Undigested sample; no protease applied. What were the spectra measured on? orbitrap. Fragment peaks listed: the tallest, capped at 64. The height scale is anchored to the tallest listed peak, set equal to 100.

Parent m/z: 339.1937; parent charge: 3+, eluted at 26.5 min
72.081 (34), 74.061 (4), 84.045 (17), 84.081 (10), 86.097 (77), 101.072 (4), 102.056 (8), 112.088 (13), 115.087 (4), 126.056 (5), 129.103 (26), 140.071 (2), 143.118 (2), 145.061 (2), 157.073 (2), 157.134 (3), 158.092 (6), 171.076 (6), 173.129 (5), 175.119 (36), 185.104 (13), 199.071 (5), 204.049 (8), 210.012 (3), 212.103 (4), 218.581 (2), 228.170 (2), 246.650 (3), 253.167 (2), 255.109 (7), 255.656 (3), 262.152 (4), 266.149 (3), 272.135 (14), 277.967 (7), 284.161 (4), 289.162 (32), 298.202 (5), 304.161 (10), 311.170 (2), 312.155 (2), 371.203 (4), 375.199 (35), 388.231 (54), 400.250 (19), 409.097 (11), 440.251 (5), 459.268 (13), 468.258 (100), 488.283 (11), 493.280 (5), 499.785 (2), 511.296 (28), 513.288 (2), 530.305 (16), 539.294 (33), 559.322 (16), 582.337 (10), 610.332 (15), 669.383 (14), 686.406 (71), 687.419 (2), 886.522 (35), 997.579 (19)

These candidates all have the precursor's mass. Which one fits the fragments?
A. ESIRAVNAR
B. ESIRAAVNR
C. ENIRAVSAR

B
Matching the b and y ions to the spectrum gives 6 for A, 8 for B and 2 for C.

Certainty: 0.99
Peaks accounted for: 72.081 [imm(V)]; 84.045 [imm(E-H2O)]; 86.097 [imm(L/I)]; 102.056 [a1]; 112.088 [imm(R-NH3)]; 158.092 [y1-NH3]; 175.119 [y1]; 199.071 [b2-H2O]; 272.135 [y2-NH3]; 289.162 [y2]; 312.155 [b3-H2O]; 371.203 [y3-NH3]; 388.231 [y3]; 400.250 [y7++]; 459.268 [y4]; 468.258 [b4-H2O]; 530.305 [y5]; 539.294 [b5-H2O]; 610.332 [b6-H2O]; 669.383 [y6-NH3]; 686.406 [y6]; 886.522 [y8]